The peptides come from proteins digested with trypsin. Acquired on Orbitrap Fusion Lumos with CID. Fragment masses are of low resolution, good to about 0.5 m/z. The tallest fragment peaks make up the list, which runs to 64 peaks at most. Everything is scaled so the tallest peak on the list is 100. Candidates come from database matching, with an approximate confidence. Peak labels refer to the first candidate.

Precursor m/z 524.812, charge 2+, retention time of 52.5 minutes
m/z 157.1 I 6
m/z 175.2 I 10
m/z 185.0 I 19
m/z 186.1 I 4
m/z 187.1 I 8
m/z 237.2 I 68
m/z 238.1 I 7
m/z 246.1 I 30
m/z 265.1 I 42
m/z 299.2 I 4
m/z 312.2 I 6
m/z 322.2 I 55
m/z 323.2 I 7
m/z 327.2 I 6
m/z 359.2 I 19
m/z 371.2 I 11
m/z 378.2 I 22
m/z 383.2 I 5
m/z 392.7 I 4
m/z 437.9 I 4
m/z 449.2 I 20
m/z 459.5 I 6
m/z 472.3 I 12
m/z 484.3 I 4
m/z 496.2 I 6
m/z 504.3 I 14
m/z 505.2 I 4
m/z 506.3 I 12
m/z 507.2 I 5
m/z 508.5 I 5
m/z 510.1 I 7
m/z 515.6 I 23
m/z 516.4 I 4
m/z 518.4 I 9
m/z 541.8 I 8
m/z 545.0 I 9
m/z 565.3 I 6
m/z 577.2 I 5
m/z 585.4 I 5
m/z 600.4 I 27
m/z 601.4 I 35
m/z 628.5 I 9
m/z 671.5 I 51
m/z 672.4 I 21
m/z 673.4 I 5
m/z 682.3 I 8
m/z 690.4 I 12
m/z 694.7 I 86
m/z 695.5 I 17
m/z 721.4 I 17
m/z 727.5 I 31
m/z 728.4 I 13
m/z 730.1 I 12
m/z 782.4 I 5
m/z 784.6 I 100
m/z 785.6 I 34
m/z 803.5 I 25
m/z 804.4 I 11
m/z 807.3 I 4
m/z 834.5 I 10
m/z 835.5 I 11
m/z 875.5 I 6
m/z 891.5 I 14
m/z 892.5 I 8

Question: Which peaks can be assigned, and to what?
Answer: 157.1 -> y1-H2O; 175.2 -> y1; 237.2 -> a2; 246.1 -> y2; 265.1 -> b2; 359.2 -> y3; 378.2 -> b3; 449.2 -> b4; 472.3 -> y4; 577.2 -> b5; 600.4 -> y5; 671.5 -> y6; 672.4 -> y6 M+1; 690.4 -> b6; 784.6 -> y7; 785.6 -> y7 M+1; 803.5 -> b7; 804.4 -> b7 M+1

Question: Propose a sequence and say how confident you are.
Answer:
1) TYLAQILAR (0.99)